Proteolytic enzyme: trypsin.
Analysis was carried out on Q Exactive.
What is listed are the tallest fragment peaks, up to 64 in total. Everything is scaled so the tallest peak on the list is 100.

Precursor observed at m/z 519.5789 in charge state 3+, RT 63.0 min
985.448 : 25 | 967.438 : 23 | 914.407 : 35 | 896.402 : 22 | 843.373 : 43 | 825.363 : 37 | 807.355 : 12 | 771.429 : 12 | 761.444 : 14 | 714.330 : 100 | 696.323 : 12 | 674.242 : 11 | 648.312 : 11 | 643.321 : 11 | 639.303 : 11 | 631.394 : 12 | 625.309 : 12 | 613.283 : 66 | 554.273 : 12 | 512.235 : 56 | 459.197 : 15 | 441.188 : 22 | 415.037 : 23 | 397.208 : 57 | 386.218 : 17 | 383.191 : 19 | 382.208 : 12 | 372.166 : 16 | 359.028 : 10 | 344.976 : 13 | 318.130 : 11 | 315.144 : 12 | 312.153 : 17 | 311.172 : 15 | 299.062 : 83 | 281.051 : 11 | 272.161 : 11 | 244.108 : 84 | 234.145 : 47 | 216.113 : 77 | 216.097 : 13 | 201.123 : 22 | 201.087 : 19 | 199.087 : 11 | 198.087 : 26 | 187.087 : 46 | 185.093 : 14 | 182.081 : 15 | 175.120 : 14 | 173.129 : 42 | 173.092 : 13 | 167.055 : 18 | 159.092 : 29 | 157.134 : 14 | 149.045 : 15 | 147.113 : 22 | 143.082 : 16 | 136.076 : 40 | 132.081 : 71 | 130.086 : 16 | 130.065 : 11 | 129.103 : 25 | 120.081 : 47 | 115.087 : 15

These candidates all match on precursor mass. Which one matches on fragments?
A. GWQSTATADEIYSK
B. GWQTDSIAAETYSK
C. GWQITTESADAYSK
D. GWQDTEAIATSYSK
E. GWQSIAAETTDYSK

GWQSIAAETTDYSK, listed as E. Matched b and y ions per candidate: 6 for A, 5 for B, 5 for C, 5 for D and 13 for E.

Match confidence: very high, 99%
Matched peaks: 115.087: internal AA-CO, 129.103: y1-H2O, 130.086: y1-NH3, 136.076: imm. Y, 143.082: internal AA, 147.113: y1, 159.092: imm. W, 173.092: internal AE-CO, 173.129: internal SI-CO, 198.087: internal QS-H2O, 201.087: internal AE, 201.123: internal SI, 216.097: internal QS, 216.113: a2, 234.145: y2, 244.108: b2, 272.161: internal SIA, 315.144: internal WQ, 318.130: internal TTD, 372.166: b3, 397.208: y3, 441.188: b4-H2O, 459.197: b4, 512.235: y4, 554.273: b5-H2O, 613.283: y5, 625.309: b6-H2O, 643.321: b6, 648.312: y12-H2O(2+), 696.323: y6-H2O, 714.330: y6, 825.363: y7-H2O, 843.373: y7, 896.402: y8-H2O, 914.407: y8, 967.438: y9-H2O, 985.448: y9